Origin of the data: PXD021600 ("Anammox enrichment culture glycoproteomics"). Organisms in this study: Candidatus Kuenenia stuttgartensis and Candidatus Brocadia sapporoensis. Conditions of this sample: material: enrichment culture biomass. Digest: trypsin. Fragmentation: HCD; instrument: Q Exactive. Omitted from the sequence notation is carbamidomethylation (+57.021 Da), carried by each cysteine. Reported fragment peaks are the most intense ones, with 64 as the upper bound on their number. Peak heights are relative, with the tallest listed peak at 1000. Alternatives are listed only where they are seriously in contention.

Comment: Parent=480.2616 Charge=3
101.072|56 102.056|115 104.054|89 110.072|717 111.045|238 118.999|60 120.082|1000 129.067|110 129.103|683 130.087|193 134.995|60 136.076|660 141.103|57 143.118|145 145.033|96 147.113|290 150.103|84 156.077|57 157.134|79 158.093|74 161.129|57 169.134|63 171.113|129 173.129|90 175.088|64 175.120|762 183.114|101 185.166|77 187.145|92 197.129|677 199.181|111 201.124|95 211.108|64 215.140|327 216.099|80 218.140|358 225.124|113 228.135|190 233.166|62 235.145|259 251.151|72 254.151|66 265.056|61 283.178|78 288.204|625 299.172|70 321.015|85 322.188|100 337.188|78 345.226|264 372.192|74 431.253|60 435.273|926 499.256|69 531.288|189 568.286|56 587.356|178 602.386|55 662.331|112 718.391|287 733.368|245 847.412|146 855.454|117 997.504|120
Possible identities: {"LGGTISGEHGIGNVK": "strong, 90%"}
PTMs: none
Monoisotopic mass: 1437.7576 Da
Precursor error: +3.7 ppm
Explained intensity: 22%
Bond coverage: 5 of 14
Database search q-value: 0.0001
Protein's organism: Kuenenia stuttgartiensis
Ion assignments: 102.056 [imm E]; 110.072 [imm H]; 129.103 [y1-H2O]; 130.087 [y1-NH3]; 143.118 [a2]; 147.113 [y1]; 171.113 [b2]; 228.135 [b3]; 499.256 [y10++]; 587.356 [y6]; 997.504 [y10]